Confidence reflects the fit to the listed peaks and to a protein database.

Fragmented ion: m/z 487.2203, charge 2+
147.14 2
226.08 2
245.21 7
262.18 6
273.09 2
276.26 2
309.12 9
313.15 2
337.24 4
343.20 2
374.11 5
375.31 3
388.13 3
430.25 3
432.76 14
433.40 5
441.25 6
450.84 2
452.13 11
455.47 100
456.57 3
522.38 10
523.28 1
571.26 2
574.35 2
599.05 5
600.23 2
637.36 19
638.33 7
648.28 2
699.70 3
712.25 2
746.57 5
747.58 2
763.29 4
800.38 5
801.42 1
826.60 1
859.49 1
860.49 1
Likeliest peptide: [+26.0157]-M[+15.9949]YDFLDK
How sure: 0.90
Mods: an acetaldehyde adduct on the N-terminus and oxidation on M1
Calculated monoisotopic mass: 972.4263 Da
Precursor mass error: -0.2 ppm
Explained intensity: 33%
Cleavages seen: 5 of 6
From protein: Large ribosomal subunit protein uL5 (rplE, P12877)
Location: 96-102
Observed mass: 972.426 Da
Residues whose order the peaks leave open: F4-L5
Identified fragments: 147.14 [y1]; 245.21 [y2-NH3]; 262.18 [y2]; 309.12 [a2]; 337.24 [b2]; 452.13 [b3]; 522.38 [y4]; 523.28 [y4 isotope]; 571.26 [a4]; 637.36 [y5]; 638.33 [y5 isotope]; 712.25 [b5]; 800.38 [y6]; 801.42 [y6 isotope]

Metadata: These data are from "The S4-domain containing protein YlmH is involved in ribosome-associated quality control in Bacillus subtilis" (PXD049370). Taxonomy: Bacillus subtilis subsp. subtilis str. 168. Experimental condition: strain: 168; material: cells; medium: LB; extract: anti-FLAG affinity pull-down, in-gel tryptic digest. Protein cleavage by trypsin. Instrument | Q Exactive Plus. Fragments were measured at unit resolution, so match them within 0.5 m/z.